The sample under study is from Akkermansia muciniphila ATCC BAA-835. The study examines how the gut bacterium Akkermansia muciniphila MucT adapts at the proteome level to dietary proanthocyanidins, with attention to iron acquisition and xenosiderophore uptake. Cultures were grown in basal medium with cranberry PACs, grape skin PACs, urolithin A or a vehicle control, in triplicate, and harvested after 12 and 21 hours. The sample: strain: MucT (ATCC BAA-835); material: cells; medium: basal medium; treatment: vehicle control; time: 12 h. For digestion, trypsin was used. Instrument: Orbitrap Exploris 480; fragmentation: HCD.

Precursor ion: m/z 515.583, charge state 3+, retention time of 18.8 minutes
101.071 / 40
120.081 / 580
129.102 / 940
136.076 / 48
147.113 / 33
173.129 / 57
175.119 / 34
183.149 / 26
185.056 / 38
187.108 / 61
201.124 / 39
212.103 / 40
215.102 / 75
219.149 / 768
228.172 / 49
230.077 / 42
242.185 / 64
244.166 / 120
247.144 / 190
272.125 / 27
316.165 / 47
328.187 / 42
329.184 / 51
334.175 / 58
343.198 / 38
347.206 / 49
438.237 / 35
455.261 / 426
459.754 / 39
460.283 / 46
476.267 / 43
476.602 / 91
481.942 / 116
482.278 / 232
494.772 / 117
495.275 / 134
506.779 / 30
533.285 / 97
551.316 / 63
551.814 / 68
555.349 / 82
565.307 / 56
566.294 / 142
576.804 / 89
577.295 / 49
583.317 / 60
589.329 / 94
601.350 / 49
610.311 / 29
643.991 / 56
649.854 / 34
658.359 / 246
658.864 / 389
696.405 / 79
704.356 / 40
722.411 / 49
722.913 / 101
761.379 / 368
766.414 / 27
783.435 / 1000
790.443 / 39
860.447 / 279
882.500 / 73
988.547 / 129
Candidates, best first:
1. DNYSFQTDRGTLK (probable)
Mods: none
Chemical formula: C66H101N19O24
Monoisotopic mass: 1543.7267 Da
Bond coverage: 6 of 12
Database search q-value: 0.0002
Source protein: Peptidase M16 domain protein (Amuc_0576, B2UPD6)
Organism: Akkermansia muciniphila
Observed mass: 1543.727 Da
Assigned peaks:
y1-H2O 129.102
Imm-F 120.081
y9²⁺ 533.285
y10²⁺ 576.804
y2-H2O 242.185
Imm-Y 136.076
b2 230.077
Imm-Q 101.071
y7 790.443
y8²⁺ 459.754
y4-NH3²⁺ 201.124
y1 147.113
Probable second peptide in the scan: VKDVIKVGDEITAR, 3+, precursor 514.97. Ions: y1 175.119, b2 228.172, b3 343.198, y3 347.206, b5 555.349, y5 589.329, y6 704.356, y7 761.379, y8 860.447, y9 988.547